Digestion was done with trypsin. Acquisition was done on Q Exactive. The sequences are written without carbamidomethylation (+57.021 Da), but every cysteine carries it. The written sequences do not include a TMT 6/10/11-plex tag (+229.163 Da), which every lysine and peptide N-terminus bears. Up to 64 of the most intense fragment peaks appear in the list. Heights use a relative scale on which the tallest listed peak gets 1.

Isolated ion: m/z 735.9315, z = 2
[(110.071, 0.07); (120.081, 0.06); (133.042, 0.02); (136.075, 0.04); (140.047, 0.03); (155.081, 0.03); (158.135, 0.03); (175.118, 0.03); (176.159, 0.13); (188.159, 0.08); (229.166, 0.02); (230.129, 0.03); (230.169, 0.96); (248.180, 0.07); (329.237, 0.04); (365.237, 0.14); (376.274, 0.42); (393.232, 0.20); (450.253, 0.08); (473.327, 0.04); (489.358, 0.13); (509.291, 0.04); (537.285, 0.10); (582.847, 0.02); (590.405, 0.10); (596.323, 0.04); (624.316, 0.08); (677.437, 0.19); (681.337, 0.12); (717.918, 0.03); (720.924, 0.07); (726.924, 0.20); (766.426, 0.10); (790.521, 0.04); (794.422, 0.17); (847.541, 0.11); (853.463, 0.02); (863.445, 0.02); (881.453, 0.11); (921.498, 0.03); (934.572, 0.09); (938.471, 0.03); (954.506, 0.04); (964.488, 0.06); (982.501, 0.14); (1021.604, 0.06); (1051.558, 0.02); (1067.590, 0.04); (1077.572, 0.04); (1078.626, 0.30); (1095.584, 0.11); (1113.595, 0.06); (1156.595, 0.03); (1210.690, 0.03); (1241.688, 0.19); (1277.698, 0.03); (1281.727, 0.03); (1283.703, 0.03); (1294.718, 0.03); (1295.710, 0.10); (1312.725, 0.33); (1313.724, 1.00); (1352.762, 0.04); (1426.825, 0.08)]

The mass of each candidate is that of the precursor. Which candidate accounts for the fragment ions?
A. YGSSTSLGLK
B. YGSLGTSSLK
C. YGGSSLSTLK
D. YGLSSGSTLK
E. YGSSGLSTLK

Pick E, YGSSGLSTLK. Compare the matched b and y ions: 12 for A, 10 for B, 14 for C, 12 for D and 18 for E.

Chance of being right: 0.99
Labelled peaks: 230.169 tag ion, 376.274 y1+, 1078.626 y9+, 726.924 p-H2O++, 393.232 b1+, 677.437 y4+, 794.422 b6+, 365.237 a1+, 982.501 b8+, 489.358 y2+, 681.337 b5+, 847.541 y6+, 1095.584 b9+, 881.453 b7+, 590.405 y3+, 537.285 b3+, 766.426 a6+, 934.572 y7+, 624.316 b4+, 450.253 b2+, 1021.604 y8+, 964.488 b8-H2O+, 790.521 y5+, 596.323 a4+, 509.291 a3+, 136.075 Y immonium, 1067.590 a9+, 1077.572 b9-H2O+, 954.506 a8+, 853.463 a7+, 863.445 b7-H2O+